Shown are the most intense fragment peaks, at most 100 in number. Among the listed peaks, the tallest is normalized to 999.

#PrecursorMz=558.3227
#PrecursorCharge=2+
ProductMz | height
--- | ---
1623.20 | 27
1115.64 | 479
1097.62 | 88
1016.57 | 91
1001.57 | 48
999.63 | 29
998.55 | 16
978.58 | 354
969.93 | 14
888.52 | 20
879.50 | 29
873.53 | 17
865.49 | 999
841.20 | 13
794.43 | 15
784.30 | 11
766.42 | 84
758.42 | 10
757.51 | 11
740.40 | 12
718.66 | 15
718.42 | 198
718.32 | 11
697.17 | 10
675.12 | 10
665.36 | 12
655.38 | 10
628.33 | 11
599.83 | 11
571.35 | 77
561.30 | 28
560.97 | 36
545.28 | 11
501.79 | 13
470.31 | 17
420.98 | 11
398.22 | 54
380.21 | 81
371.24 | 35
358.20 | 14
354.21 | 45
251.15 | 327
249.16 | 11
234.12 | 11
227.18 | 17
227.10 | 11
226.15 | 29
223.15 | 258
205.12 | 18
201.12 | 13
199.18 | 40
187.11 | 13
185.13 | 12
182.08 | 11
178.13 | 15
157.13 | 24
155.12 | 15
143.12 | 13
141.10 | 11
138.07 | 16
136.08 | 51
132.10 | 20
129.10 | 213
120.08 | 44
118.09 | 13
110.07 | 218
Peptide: HLFFTVPRV
Reliability: very high, 99%
Molecular formula: C55H82N14O11
Theoretical neutral mass: 1114.6287 Da
Precursor mass error: +1.9 ppm
Bonds covered: 7 of 8
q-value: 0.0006
Protein: Transformation/transcription domain-associated protein (TRRAP, Q9Y4A5)
Position in protein: 3566-3574
What each peak is:
- 110.07: H immonium
- 118.09: y_1
- 120.08: F immonium
- 201.12: int(TV)
- 223.15: a_2
- 251.15: b_2
- 354.21: y_3-NH3
- 371.24: y_3
- 380.21: b_3-H2O
- 398.22: b_3
- 470.31: y_4
- 545.28: b_4
- 571.35: y_5
- 628.33: b_5-H2O
- 718.42: y_6
- 865.49: y_7
- 978.58: y_8
- 998.55: b_8
- 1115.64: parent

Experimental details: Experimental condition: organism: Homo sapiens infected with Mycobacterium bovis BCG; strain: THP-1; material: macrophage-like cells (PMA-differentiated); treatment: infection with BCG-GFP; extract: HLA class I-bound peptides (W6/32 immunoprecipitation); fraction: pooled even HPLC fractions. The peptides were not produced by a protease digestion step. MS/MS acquired on Orbitrap Fusion Lumos.